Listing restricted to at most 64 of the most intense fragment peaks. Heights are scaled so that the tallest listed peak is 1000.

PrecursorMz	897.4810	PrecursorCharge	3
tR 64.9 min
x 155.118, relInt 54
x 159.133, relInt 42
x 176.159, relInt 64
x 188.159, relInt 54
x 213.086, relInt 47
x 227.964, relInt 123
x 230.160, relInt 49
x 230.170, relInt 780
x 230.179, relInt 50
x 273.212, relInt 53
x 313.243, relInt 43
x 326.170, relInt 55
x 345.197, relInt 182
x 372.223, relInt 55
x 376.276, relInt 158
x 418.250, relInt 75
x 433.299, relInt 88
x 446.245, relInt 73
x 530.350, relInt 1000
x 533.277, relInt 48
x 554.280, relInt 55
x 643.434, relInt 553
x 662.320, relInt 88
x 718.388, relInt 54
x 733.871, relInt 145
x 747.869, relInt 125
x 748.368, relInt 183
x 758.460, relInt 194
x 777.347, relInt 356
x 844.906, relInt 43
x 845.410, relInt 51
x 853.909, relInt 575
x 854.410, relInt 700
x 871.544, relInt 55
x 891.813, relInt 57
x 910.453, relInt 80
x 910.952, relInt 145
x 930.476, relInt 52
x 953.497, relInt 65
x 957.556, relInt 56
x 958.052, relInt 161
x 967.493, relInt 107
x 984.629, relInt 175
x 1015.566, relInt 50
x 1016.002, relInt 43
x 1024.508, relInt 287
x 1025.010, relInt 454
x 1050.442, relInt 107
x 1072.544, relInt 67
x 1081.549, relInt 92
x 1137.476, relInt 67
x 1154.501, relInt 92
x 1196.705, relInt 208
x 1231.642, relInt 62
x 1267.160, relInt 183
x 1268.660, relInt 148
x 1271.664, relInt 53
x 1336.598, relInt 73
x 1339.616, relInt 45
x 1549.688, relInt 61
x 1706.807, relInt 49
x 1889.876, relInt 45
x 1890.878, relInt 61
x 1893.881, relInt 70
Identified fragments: y1 (376.276), y2 (433.299), y3 (530.350), y4 (643.434), y5 (758.460), y6 (871.544), y7 (984.629), y9 (1196.705), y14^2+ (957.556), b1 (345.197), b2 (446.245), b3 (533.277), b4 (662.320), b5 (777.347), b8 (1050.442), b9 (1137.476), b10^2+ (747.869), b12 (1706.807), b12^2+ (853.909), b13^2+ (910.453), b15^2+ (1024.508), b12-18^2+ (844.906), b15-17^2+ (1016.002), b16-17^2+ (1072.544), a2 (418.250), precursor-17^3+ (891.813), int. PD (213.086), int. PDL (326.170), int. PDLID (554.280), tag ion (230.170), b10^2+ iso1 (748.368), b12-18^2+ iso1 (845.410), b12^2+ iso1 (854.410), b13^2+ iso1 (910.952), b15^2+ iso1 (1025.010)
Assignment: [TMT6plex]-DTSEDGSESK[TMT6plex]PDLIDLPGK[TMT6plex]
Match probability: 0.99
Mods: a TMT 6/10/11-plex tag on the N-terminus, a TMT 6/10/11-plex tag on K10 and a TMT 6/10/11-plex tag on K19; Calculated mass: 2689.4267 Da; Intensity explained: 77%; Bond coverage: 15 of 18; Taxon: Drosophila melanogaster; Order not shown by the fragments: G6-E8, P11-D12

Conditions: This sample is of Drosophila melanogaster origin. The sample: material: embryos; time: 18-24 h after egg laying; extract: anti-HA immunoprecipitation; mixed conditions: BRWD3-HA IP and Oregon-R control IP, 3 replicates each. Proteolysis was carried out with trypsin. Acquisition details: instrument Orbitrap Fusion, fragmentation HCD.